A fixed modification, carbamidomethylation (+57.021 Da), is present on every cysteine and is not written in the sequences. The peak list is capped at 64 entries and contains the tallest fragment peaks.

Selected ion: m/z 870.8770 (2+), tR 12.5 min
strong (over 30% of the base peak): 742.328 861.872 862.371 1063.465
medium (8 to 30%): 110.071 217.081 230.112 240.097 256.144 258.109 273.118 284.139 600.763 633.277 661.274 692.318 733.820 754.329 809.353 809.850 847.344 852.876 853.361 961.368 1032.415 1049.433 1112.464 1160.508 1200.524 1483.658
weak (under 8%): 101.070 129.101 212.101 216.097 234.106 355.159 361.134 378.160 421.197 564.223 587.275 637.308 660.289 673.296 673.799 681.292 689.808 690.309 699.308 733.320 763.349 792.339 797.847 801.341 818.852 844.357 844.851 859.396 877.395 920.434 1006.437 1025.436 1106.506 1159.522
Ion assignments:
862.371,parent-NH3^2+
742.328,y14^2+
861.872,parent-H2O^2+
1063.465,y11
1200.524,y12
600.763,y12^2+
1032.415,b9-NH3
240.097,b2-H2O
1483.658,y14
258.109,b2
1160.508,b10-NH3
692.318,y7
809.850,b15-NH3^2+
754.329,b14^2+
230.112,a2
1049.433,b9
273.118,y3-H2O
661.274,b5-NH3
284.139,internal PW
110.071,immonium H
961.368,b8-NH3
256.144,internal PW-CO
217.081,y2-NH3
733.820,y14-NH3^2+
809.353,b15-H2O^2+
421.197,internal PWH
763.349,y8
877.395,y9
660.289,b5-H2O
733.320,y14-H2O^2+
673.799,b12-H2O^2+ iso1
378.160,y4
673.296,b12-H2O^2+
564.223,y6
355.159,b3
1159.522,b10-H2O
101.070,a1
234.106,y2
859.396,y9-H2O
1006.437,y10
797.847,y15-H2O^2+
361.134,y4-NH3
216.097,y2-H2O
Rank 1: QEPWHGENAKGESGQS (confidence 0.90)
PTMs: none; Molecular formula: C72H105N23O28; Calculated monoisotopic mass: 1739.7499 Da; Cleavages seen: 11 of 15; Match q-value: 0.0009; Species: Homo sapiens; Measured neutral mass: 1739.739 Da

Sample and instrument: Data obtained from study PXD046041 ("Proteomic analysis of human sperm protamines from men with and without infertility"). Organism: Homo sapiens. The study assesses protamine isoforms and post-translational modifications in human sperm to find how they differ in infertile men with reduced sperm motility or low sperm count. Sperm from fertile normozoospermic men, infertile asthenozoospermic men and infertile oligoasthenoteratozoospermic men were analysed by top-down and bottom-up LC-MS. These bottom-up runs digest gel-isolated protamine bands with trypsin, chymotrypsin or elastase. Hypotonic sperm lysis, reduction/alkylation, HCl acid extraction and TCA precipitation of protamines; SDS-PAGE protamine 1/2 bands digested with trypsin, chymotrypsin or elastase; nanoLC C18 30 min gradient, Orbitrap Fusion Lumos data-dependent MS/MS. Experimental condition: material: sperm; extract: acid-extracted protamines, gel bands of protamine 1 and 2. Proteins were subjected to digestion with trypsin. Source instrument: Orbitrap Fusion Lumos.